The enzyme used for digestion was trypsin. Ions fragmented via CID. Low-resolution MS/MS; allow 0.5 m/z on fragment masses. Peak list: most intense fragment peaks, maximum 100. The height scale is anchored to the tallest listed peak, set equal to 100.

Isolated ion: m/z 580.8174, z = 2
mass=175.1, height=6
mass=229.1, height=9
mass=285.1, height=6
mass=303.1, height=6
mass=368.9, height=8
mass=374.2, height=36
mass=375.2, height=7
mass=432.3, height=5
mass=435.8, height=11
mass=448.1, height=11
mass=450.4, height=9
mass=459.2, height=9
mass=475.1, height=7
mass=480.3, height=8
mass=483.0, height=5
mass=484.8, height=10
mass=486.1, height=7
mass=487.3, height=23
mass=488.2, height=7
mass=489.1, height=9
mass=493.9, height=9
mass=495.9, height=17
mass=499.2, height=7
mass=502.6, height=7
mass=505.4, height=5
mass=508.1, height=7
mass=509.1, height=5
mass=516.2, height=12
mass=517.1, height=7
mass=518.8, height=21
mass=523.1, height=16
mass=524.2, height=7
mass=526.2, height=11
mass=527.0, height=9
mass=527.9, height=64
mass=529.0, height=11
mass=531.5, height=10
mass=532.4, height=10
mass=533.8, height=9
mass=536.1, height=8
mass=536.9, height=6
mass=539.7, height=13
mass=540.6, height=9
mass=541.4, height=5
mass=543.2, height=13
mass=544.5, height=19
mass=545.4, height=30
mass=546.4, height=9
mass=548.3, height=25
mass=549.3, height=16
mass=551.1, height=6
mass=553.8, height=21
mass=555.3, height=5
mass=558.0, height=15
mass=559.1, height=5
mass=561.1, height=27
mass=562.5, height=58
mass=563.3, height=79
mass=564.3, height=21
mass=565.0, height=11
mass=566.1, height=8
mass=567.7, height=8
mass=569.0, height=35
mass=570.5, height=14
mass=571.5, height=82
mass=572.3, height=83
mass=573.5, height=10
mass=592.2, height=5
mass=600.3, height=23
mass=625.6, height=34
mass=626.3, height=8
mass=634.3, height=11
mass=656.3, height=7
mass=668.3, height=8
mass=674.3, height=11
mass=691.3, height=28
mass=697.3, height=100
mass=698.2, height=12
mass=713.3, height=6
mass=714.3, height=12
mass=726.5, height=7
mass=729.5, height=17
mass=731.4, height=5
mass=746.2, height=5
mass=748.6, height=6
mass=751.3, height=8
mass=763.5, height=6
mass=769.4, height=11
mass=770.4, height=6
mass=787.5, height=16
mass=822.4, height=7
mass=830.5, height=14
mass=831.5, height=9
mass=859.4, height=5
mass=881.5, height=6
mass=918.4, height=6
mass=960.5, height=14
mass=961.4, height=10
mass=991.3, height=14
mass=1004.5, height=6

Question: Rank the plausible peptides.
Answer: VGSSTELIAQR, probability 99%

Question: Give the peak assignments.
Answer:
175.1,y1
285.1,y2-H2O
374.2,y3
375.2,y3 iso1
432.3,b5
459.2,y8^2
487.3,y4
488.2,y4 iso1
531.5,y10^2
543.2,b6-H2O
571.5,precursor-H2O^2
600.3,y5
656.3,b7-H2O
674.3,b7
729.5,y6
769.4,b8-H2O
770.4,b8-H2O iso1
787.5,b8
830.5,y7
831.5,y7 iso1
1004.5,y9

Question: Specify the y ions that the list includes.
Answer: y1, y3, y4, y5, y6, y7, y8, y9 and y10.

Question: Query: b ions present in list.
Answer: b5, b7 and b8.